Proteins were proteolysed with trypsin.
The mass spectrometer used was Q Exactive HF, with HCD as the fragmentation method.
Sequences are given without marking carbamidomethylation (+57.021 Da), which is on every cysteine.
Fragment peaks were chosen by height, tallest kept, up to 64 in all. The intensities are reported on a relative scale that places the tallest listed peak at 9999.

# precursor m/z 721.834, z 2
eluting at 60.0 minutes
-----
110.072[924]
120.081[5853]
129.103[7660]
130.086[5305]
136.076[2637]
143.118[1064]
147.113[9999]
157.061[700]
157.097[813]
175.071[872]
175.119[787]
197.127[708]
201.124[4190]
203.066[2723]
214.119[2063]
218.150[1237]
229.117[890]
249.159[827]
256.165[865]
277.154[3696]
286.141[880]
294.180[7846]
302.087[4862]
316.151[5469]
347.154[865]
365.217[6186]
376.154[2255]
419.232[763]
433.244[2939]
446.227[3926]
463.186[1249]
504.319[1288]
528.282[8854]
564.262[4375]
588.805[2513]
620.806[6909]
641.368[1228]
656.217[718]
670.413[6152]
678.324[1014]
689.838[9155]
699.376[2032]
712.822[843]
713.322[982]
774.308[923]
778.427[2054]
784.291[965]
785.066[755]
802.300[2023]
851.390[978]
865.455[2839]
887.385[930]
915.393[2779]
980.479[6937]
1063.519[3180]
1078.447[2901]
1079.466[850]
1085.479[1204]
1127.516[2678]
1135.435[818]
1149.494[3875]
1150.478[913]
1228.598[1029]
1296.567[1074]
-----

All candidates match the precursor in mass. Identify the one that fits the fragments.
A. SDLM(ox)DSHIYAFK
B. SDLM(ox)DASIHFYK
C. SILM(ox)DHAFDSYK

Candidate A, SDLM(ox)DSHIYAFK.

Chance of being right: 0.99
Fragment assignments: 110.07 immonium H, 120.08 immonium F, 129.10 y1-H2O, 130.09 y1-NH3, 136.08 immonium Y, 147.11 y1, 175.07 a2, 201.12 internal-DL-CO, 203.07 b2, 229.12 internal-DL, 277.15 y2-NH3, 294.18 y2, 316.15 b3, 365.22 y3, 376.15 internal-DLM(ox), 463.19 b4, 528.28 y4, 564.26 y9++, 588.81 y10-CH4SO++, 620.81 y10++, 641.37 y5, 678.32 y11++, 689.84 prec-CH4SO++, 712.82 prec-H2O++, 713.32 prec-NH3++, 774.31 a7, 778.43 y6, 784.29 b7-H2O, 802.30 b7, 851.39 b8-CH4SO, 865.46 y7, 915.39 b8, 980.48 y8, 1063.52 y9-CH4SO, 1078.45 b9, 1127.52 y9, 1149.49 b10, 1296.57 b11